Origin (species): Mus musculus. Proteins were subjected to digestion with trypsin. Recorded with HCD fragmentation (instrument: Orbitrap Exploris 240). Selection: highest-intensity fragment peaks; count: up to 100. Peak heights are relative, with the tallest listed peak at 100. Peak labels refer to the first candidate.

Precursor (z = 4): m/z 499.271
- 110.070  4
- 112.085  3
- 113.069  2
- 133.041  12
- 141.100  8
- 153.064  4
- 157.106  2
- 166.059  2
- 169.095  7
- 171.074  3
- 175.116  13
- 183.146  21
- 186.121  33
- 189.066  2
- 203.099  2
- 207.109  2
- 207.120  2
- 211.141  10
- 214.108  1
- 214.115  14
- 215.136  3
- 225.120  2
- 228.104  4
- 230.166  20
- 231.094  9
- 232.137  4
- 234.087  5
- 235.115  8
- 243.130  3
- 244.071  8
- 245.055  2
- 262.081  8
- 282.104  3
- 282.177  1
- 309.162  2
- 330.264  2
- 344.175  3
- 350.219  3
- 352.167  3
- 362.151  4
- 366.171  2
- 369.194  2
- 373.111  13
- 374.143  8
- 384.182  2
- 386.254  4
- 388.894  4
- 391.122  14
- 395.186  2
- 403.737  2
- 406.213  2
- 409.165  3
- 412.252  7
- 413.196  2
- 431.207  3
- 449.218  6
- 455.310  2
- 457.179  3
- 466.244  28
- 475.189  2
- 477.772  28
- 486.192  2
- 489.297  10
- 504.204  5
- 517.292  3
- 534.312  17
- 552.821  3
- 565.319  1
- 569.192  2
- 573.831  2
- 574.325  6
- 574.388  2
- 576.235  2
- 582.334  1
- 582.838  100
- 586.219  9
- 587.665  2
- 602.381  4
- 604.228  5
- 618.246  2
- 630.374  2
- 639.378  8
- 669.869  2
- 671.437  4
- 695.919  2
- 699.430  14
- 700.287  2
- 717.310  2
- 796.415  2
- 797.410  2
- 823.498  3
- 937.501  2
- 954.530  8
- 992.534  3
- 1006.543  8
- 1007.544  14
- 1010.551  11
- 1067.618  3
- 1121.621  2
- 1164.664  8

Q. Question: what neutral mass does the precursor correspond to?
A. 1993.055 Da, from (m/z − 1.00728) × 4.

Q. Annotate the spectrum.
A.
175.12,y1 +R
232.14,y2 +G
369.19,y3 +H
466.24,y4 +P
823.50,y5 +K(+229.16)
412.25,y5++
954.53,y6 +M
477.77,y6++
1067.62,y7 +I
534.31,y7++
1164.66,y8 +P
582.84,y8++
388.89,y8+++
639.38,y9++ +L
695.92,y10++ +L
214.12,b2 +NV
374.14,b3 +C(+57.02)
475.19,b4 +T
604.23,b5 +E
717.31,b6 +L
157.11,y1-H2O
352.17,y3-NH3
449.22,y4-NH3
403.74,y5-NH3++
937.50,y6-NH3
574.33,y8-NH3++
457.18,b4-H2O
586.22,b5-H2O
700.29,b6-NH3
186.12,a2
576.24,a5
183.15,internal LP-CO
203.10,internal TE-CO
207.12,internal PH-CO
211.14,internal LP
215.14,internal EL-CO
225.12,internal EL-H2O
231.09,internal TE
234.09,internal C(+57.02)T-CO
235.12,internal PH
243.13,internal EL
244.07,internal C(+57.02)T-H2O
262.08,internal C(+57.02)T
344.18,internal TEL
373.11,internal C(+57.02)TE-H2O
391.12,internal C(+57.02)TE
455.31,internal K(+229.16)P
489.30,internal MK(+229.16)
504.20,internal C(+57.02)TEL
602.38,internal IMK(+229.16)
699.43,internal PIMK(+229.16)
110.07,imm. H
112.09,imm. R-NH3
133.04,imm. C(cam)
230.17,tag ion

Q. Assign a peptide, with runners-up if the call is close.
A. NVC(+57.02)TELLPIMK(+229.16)PHGR, high

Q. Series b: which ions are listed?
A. b2, b3, b4, b5 and b6.

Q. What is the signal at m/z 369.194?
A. Assignment for m/z 369.194: y3, i.e. the last 3 residues (HGR), charge 1+.

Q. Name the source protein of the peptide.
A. Carbonyl reductase [NADPH] 3 (Cbr3, Q8K354), residues 120 to 134.

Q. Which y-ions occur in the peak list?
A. y1, y2, y3, y4, y5, y6, y7, y8, y9 and y10.